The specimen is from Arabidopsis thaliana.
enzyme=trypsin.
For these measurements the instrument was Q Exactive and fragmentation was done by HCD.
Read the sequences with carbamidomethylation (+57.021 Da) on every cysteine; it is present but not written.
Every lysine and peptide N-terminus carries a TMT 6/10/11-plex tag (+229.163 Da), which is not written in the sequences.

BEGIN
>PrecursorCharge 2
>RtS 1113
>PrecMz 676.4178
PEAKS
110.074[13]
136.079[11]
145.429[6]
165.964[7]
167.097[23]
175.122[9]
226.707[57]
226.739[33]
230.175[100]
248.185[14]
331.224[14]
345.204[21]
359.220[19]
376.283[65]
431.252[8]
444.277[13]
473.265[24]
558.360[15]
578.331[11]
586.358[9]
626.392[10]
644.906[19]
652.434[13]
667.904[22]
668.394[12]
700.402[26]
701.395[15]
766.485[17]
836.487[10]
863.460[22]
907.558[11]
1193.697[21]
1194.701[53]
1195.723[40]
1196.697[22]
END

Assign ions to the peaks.
376.283 [y1]; 652.434 [y3]; 766.485 [y4]; 359.220 [b1]; 473.265 [b2]; 586.358 [b3]; 700.402 [b4]; 863.460 [b5]; 331.224 [a1]; 558.360 [a3]; 667.904 [parent-NH3++]; 136.079 [imm. Y]; 230.175 [cleaved tag]; 701.395 [b4 iso1]

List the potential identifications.
ENLNYIK [99%]

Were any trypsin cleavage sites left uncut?
No missed cleavages.

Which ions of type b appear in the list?
b1, b2, b3, b4 and b5.

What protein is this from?
Transmembrane emp24 domain-containing protein p24delta5 (At1g21900, Q8RWM6), residues 161 to 167 (shared; other genes: 1).

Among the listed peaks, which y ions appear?
y1, y3 and y4.